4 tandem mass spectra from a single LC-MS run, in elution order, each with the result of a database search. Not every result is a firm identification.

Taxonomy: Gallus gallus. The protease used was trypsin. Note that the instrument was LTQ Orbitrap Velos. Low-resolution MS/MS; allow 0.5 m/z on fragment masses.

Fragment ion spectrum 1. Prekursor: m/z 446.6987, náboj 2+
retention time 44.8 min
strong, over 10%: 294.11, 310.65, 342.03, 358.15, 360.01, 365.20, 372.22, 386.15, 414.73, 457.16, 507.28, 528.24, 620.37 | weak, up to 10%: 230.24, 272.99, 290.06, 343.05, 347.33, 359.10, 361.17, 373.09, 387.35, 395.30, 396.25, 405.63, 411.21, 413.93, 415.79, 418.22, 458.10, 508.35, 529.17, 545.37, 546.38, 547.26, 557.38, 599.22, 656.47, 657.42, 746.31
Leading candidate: C(pyrocam)ELAAAM(ox)K
Conf.: 70%
Measured neutral mass: 891.383 Da
Annotation:
294.11	y2
365.20	y3
507.28	y5
620.37	y6
310.65	y6^2+
272.99	b2
386.15	b3
457.16	b4
528.24	b5
599.22	b6
746.31	b7
418.22	y4-H2O
358.15	a3
458.10	b4 13C
508.35	y5 13C
529.17	b5 13C

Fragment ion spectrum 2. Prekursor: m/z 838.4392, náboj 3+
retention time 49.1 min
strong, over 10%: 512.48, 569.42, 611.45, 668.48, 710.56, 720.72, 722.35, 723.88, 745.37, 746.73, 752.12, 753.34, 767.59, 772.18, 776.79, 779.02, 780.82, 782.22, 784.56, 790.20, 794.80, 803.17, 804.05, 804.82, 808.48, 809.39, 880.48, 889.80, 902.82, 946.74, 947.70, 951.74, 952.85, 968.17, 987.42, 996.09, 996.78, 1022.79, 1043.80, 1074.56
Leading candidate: none found
Measured neutral mass: 2512.296 Da

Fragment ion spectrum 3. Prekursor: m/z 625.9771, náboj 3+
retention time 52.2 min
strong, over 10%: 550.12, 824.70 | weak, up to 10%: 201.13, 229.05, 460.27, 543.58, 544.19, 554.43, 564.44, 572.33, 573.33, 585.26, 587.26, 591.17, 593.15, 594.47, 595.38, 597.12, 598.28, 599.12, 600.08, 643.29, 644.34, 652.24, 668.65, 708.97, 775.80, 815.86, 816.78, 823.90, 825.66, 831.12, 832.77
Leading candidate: VEPSQFGRDDTALN(deam)GIR
Conf.: 85%
Intensity explained: 74%
Bond coverage: 3 of 16
Source protein: Vitelline membrane outer layer protein 1 (VMO1, P41366)
Species: Gallus gallus
Measured neutral mass: 1874.909 Da
Order taken from the database: V1-E2, P3-A12, N14-R17
Annotation:
460.27	y4
573.33	y5
824.70	y15^2+
550.12	y15^3+
229.05	b2
652.24	b12^2+

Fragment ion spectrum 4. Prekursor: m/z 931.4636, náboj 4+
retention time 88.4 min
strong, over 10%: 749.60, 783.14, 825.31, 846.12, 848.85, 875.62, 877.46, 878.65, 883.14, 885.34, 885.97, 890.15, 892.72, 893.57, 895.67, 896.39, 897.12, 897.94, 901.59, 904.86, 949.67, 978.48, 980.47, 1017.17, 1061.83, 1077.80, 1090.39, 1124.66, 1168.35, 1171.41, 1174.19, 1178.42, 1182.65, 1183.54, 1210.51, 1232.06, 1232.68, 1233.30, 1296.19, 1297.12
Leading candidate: HSSLNAAHNTVTFAAGLH(cam)EC(cam)GSVVQVTPDTLIYR
Conf.: 10%
Competing matches: HSSLNAAH(cam)NTVTFAAGLHEC(cam)GSVVQVTPDTLIYR (10%); H(cam)SSLNAAHNTVTFAAGLHEC(cam)GSVVQVTPDTLIYR (10%); HSSLNAAHNTVTFAAGLHE(cam)C(cam)GSVVQVTPDTLIYR (5%)
Measured neutral mass: 3721.825 Da
Annotation (best match):
877.46	y7
978.48	y8
1077.80	y9
1296.19	y23^2+
878.65	y7 13C